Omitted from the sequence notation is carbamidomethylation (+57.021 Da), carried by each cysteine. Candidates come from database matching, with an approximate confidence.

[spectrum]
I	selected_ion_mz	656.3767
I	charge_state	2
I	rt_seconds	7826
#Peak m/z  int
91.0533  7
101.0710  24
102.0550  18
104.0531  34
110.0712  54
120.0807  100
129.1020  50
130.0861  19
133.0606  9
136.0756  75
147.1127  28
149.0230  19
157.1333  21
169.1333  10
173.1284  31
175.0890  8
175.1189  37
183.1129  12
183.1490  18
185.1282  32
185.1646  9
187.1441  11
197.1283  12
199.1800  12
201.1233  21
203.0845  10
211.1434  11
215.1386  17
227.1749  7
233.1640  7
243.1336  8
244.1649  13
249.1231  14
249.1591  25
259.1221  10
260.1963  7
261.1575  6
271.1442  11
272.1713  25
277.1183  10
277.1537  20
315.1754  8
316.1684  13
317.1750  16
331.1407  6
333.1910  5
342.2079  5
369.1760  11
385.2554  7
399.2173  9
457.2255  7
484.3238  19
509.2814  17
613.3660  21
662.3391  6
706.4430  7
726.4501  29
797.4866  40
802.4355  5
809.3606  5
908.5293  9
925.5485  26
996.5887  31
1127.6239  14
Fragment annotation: 101.0710 -> imm(Q) | 102.0550 -> imm(E) | 104.0531 -> imm(M) | 157.1333 -> a2+ | 175.1189 -> y1+ | 185.1282 -> b2+ | 272.1713 -> y2+ | 316.1684 -> b3+ | 331.1407 -> internal MAQ | 385.2554 -> y3+ | 484.3238 -> y4+ | 613.3660 -> y5+ | 726.4501 -> y6+ | 797.4866 -> y7+ | 925.5485 -> y8+ | 996.5887 -> y9+ | 1127.6239 -> y10+
First choice: LAMAQALEVIPR (very strong)
Mass error: +0.6 ppm
Explained intensity: 33%
Cleavages seen: 10 of 11
Protein: T-complex protein 1 subunit gamma (A0A3Q0KEY1)
Protein positions: 443-454
Measured neutral mass: 1310.739 Da
Termini: one end was not made by the enzyme

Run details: Organism of origin: Schistosoma mansoni. Conditions of this sample: material: male posterior third (back end); time: adult, 45 days after mouse infection; sex: male. Digested with trypsin.